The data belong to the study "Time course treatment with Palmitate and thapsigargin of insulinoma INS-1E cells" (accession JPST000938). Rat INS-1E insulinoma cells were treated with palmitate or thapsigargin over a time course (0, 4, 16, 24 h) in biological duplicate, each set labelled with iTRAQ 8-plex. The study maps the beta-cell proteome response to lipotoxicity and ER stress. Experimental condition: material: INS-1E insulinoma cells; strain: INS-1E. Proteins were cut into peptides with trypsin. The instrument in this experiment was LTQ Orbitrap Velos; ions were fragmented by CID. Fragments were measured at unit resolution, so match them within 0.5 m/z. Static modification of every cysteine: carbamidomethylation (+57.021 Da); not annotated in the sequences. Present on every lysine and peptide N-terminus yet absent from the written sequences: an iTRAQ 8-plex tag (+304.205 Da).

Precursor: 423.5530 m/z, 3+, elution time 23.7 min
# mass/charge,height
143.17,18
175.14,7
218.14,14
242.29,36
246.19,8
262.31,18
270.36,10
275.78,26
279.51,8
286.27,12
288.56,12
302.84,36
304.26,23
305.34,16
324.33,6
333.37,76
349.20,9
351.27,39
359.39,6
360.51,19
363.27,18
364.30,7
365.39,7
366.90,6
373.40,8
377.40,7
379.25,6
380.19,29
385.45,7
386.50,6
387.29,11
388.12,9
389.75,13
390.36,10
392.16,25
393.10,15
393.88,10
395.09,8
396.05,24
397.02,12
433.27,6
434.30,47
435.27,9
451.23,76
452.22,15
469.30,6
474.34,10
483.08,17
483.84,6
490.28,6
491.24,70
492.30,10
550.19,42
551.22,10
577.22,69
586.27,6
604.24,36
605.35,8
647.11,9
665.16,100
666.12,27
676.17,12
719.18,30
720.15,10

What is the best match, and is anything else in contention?
EGLDVM[Oxidation]ER
Match confidence: secure

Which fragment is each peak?
y1 (175.14) | y4++ (275.78) | y2 (304.26) | y5++ (333.37) | b4-H2O++ (351.27) | b4++ (360.51) | y6++ (389.75) | y3-H2O (433.27) | b1 (434.30) | b1 isotope (435.27) | y3 (451.23) | y3 isotope (452.22) | b2 (491.24) | b2 isotope (492.30) | y4 (550.19) | y4 isotope (551.22) | b3-H2O (586.27) | b3 (604.24) | b3 isotope (605.35) | y5 (665.16) | y5 isotope (666.12) | b4 (719.18) | b4 isotope (720.15)

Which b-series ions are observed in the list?
b1, b2, b3 and b4.

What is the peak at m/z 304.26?
m/z 304.26 is identified as y2, representing the last 2 residues (ER), charge 1+.